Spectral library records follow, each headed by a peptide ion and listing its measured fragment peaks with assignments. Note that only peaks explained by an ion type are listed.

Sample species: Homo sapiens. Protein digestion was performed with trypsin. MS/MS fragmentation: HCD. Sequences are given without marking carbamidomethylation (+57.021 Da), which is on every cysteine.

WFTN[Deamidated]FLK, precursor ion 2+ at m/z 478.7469
<pre>
120.081 38.9 <imm F>;
129.102 31.1 <y1-H2O>;
130.087 30.9 <y1-NH3>;
147.113 45.2 <y1>;
159.092 100.0 <imm W>;
235.108 9.9 <int. N[Deamidated]F-CO>;
242.184 2.0 <y2-H2O>;
260.197 32.3 <y2>;
263.103 7.0 <int. N[Deamidated]F>;
306.160 31.7 <a2>;
364.151 10.7 <int. FTN[Deamidated]>;
407.266 34.7 <y3>;
470.234 25.1 <precursor-NH3++>;
522.293 32.6 <y4>;
533.202 6.5 <b4-NH3>;
605.328 7.2 <y5-H2O>;
623.340 57.7 <y5>;
680.266 6.6 <b5-NH3>;
752.402 3.3 <y6-H2O>;
753.387 2.8 <y6-NH3>;
770.408 59.4 <y6>
</pre>
ID confidence: very strong

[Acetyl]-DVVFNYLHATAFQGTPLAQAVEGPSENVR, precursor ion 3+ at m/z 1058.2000
<pre>
110.072 4.7 <imm H>;
120.081 24.8 <imm F>;
136.076 6.5 <imm Y>;
175.119 21.1 <y1>;
183.150 35.3 <int. PL-CO>;
185.129 5.0 <int. LA>;
187.070 5.4 <int. EG>;
199.106 7.3 <int. TP>;
211.144 30.5 <int. PL>;
229.118 43.1 <a2>;
257.113 54.4 <b2>;
276.134 5.8 <int. FQ>;
282.182 28.9 <int. PLA>;
338.173 5.0 <b3-H2O>;
356.180 20.0 <b3>;
410.240 29.6 <int. PLAQ>;
503.254 5.4 <b4>;
701.359 35.6 <y6>;
758.379 100.0 <y7>;
780.358 19.5 <b6>;
887.421 59.5 <y8>;
986.489 34.9 <y9>;
1030.504 8.2 <b8>;
1101.531 5.6 <b9>;
1168.575 6.9 <y11-NH3>;
1185.567 8.8 <y11>;
1186.581 9.0 <y11 M+1>;
1256.615 22.7 <y12>;
1273.623 9.4 <b11>;
1420.675 6.3 <b12>;
1466.748 26.7 <y14>
</pre>
ID confidence: very strong

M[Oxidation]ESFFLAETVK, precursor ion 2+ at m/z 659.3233
<pre>
120.081 70.9 <imm F>;
129.103 28.0 <y1-H2O>;
130.087 19.7 <y1-NH3>;
147.113 45.7 <y1>;
213.087 28.5 <b2-CH4SO>;
246.182 16.6 <y2>;
249.091 89.1 <a2>;
259.075 52.9 <b2-H2O>;
274.155 10.8 <y5++>;
277.086 100.0 <b2>;
300.120 13.4 <b3-CH4SO>;
346.107 26.7 <b3-H2O>;
347.229 39.2 <y3>;
364.117 31.4 <b3>;
382.177 12.4 <int. SFF>;
476.273 29.6 <y4>;
493.178 8.6 <b4-H2O>;
547.310 71.0 <y5>;
778.381 9.5 <b7-CH4SO>;
807.464 73.0 <y7>;
954.531 50.1 <y8>;
1023.558 8.3 <y9-H2O>;
1041.562 74.0 <y9>;
1170.610 13.9 <y10>
</pre>
ID confidence: very strong